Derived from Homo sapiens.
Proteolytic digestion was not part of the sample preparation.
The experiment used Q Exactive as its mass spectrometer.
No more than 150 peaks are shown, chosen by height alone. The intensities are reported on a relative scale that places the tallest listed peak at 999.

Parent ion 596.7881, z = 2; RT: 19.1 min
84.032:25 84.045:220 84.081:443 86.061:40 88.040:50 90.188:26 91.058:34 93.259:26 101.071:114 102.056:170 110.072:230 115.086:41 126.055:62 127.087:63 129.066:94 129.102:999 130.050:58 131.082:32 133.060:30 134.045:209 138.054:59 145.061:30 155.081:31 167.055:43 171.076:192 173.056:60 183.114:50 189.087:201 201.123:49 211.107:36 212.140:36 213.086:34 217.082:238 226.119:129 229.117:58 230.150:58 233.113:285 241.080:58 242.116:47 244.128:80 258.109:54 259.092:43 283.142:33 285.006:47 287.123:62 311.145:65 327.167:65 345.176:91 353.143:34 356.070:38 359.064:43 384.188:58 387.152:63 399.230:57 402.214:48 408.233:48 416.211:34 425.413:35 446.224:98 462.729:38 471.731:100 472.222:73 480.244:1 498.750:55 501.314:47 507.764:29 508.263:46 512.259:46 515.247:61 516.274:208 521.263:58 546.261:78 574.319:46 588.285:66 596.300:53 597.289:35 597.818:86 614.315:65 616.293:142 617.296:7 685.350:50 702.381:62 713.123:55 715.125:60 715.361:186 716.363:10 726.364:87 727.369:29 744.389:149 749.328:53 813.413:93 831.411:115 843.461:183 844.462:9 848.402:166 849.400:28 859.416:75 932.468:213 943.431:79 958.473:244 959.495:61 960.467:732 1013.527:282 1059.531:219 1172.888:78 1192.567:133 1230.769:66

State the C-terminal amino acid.
D (aspartate).

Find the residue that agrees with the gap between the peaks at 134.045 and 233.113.
The interval measures 99.068 and matches valine (V), residue mass 99.068.

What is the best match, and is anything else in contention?
TDKTKQEEVD - very strong

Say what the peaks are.
84.045 imm(E-H2O), 84.081 imm(K-NH3), 88.040 imm(D), 101.071 imm(Q), 102.056 imm(E), 134.045 y1, 189.087 a2, 217.082 b2, 233.113 y2, 327.167 b3-H2O, 345.176 b3, 387.152 int(QEE), 416.211 b7++, 446.224 b4, 471.731 b8-H2O++, 472.222 b8-NH3++, 480.244 y8-NH3++, 515.247 int(KQEE), 521.263 b9-H2O++, 546.261 y9++, 574.319 b5, 588.285 p-NH3++, 685.350 b6-NH3, 702.381 b6, 813.413 b7-H2O, 831.411 b7, 848.402 y7, 849.400 y7 isotope, 932.468 a8, 943.431 b8-NH3, 958.473 y8-H2O, 960.467 b8, 1059.531 b9, 1192.567 p

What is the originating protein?
Amelogenin, Y isoform (AMELY, Q99218), residues 197 to 206.

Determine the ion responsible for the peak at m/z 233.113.
The signal at m/z 233.113 is annotated y2: the last 2 residues (VD), charge 1+.

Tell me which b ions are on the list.
b2, b3, b4, b5, b6, b7, b8 and b9.

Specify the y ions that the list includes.
y1, y2, y7 and y9.